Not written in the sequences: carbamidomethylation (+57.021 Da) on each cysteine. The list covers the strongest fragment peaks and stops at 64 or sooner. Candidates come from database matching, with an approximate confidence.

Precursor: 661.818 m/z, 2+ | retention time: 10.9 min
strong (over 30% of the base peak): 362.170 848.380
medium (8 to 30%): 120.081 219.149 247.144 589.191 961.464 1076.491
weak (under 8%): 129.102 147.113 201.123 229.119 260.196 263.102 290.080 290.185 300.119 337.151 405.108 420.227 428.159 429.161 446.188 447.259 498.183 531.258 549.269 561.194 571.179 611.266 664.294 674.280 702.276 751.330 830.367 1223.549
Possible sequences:
- VFDIPSDECIK | 99%
Modifications: only the fixed ones
Theoretical neutral mass: 1321.6224 Da
Matched intensity: 92%
Backbone bonds with an ion: 10 of 10
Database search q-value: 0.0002
Measured neutral mass: 1321.621 Da
Fragment assignments: 147.113 y1; 260.196 y2; 420.227 y3; 549.269 y4; 664.294 y5; 751.330 y6; 848.380 y7; 961.464 y8; 1076.491 y9; 1223.549 y10; 247.144 b2; 362.170 b3; 129.102 y1-H2O; 531.258 y4-H2O; 830.367 y7-H2O; 219.149 a2; 201.123 int. DI-CO; 229.119 int. DI; 263.102 int. FD; 290.080 int. EC; 300.119 int. PSD; 405.108 int. DEC; 429.161 int. PSDE; 589.191 int. PSDEC; 702.276 int. PSDECI; 120.081 immonium F

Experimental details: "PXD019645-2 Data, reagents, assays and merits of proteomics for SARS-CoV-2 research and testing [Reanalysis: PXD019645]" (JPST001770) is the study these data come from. Cleaved with trypsin. Mass spectrometer used: Orbitrap Fusion Lumos.